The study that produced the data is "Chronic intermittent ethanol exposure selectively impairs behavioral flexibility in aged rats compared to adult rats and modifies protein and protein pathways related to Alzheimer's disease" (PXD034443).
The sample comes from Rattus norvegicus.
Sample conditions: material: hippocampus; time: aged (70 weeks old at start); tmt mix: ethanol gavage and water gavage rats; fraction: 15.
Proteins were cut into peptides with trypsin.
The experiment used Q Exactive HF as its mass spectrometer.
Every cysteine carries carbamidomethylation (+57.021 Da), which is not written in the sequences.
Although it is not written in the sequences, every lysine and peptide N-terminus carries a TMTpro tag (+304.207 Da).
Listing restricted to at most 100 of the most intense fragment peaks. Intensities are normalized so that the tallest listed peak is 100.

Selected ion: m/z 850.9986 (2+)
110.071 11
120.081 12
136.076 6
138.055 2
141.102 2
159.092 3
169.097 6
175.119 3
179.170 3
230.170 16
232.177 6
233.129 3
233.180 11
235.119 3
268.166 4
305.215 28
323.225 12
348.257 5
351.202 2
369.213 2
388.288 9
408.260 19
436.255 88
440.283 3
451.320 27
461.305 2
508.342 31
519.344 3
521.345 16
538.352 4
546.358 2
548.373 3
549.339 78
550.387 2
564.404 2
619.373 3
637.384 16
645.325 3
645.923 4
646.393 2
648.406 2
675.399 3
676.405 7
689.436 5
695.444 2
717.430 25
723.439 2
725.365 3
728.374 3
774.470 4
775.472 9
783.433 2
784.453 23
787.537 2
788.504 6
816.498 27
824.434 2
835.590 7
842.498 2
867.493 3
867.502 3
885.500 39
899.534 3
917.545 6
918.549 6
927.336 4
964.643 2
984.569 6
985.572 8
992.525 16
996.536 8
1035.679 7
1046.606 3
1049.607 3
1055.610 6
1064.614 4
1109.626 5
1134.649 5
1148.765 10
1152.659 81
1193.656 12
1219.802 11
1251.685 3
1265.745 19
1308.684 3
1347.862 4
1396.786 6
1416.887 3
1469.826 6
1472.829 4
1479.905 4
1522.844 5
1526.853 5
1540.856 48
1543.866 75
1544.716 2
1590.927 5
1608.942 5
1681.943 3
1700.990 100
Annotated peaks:
  451.320 y1
  508.342 y2
  637.384 y3
  784.453 y4
  885.500 y5
  984.569 y6
  1055.610 y7
  1152.659 y8
  1265.745 y9
  436.255 b1
  549.339 b2
  646.393 b3
  717.430 b4
  816.498 b5
  917.545 b6
  1064.614 b7
  1193.656 b8
  619.373 y3-H2O
  867.493 y5-H2O
  1134.649 y8-H2O
  899.534 b6-H2O
  1046.606 b7-H2O
  408.260 a1
  521.345 a2
  689.436 a4
  788.504 a5
  1700.990 prec
  141.102 int. PA-CO
  169.097 int. PA
  268.166 int. PAV
  369.213 int. PAVT
  645.325 int. PAVTFE
  120.081 imm. F
  305.215 whole tag
  918.549 b6 13C
Candidates, best first:
1. MLPAVTFEGK (99%)
PTMs: only the fixed ones; Formula: C66[13C]14H131N13[15N]4O20S; Monoisotopic mass: 1699.9828 Da; Precursor error: -0.1 ppm; Cleavages seen: 9 of 9; Protein: UDP-N-acetylhexosamine pyrophosphorylase-like protein 1 (Uap1l1, B5DEH4); Location: 201-210; Protein's organism: Rattus norvegicus; Order not fixed by the main ion series: none